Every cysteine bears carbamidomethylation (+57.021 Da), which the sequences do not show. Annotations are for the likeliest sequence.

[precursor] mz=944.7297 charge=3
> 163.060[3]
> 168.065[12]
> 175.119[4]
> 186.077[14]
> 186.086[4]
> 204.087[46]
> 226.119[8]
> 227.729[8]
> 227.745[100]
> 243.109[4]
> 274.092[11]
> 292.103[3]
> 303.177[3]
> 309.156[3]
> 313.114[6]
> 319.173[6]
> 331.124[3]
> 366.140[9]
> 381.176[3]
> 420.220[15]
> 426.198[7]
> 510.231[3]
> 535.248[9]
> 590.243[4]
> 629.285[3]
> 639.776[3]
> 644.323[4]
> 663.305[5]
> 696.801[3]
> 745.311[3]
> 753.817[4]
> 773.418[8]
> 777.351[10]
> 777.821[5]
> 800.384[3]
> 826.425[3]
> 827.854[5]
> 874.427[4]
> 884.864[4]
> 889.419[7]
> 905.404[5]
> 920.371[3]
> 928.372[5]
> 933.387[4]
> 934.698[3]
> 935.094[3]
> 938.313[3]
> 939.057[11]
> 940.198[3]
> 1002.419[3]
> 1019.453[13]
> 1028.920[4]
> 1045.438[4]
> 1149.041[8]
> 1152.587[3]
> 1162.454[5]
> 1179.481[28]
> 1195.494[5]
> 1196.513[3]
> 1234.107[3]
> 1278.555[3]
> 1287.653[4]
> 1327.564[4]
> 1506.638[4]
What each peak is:
| m/z | ion |
|---|---|
| 175.119 | y_1 |
| 319.173 | y_3 |
| 420.220 | y_4 |
| 535.248 | y_5 |
| 663.305 | y_6 |
| 777.351 | y_7 |
| 905.404 | y_8 |
| 1019.453 | y_9 |
| 510.231 | y_9++ |
| 1179.481 | y_10 |
| 590.243 | y_10++ |
| 1278.555 | y_11 |
| 639.776 | y_11++ |
| 696.801 | y_12++ |
| 1506.638 | y_13 |
| 753.817 | y_13++ |
| 884.864 | y_15++ |
| 928.372 | y_16++ |
| 1045.438 | y_18++ |
| 331.124 | b_3 |
| 629.285 | b_6 |
| 1195.494 | b_11 |
| 1002.419 | y_9-NH3 |
| 1162.454 | y_10-NH3 |
| 745.311 | y_13-NH3++ |
| 313.114 | b_3-H2O |
| 426.198 | b_4-H2O |
| 939.057 | prec-NH3+++ |
First choice: ENSLGQNSFSMMNNVCNQNQDTGSR (99%)
Formula: C109H174N38O45S3 | Calculated mass: 2831.1657 Da | Backbone bonds with an ion: 18 of 24 | Order taken from the database: E1-S3, L4-Q6, S8-F9, G23-S24

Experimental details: Enzymatic digestion was performed using trypsin. For these spectra the fragmentation method was HCD.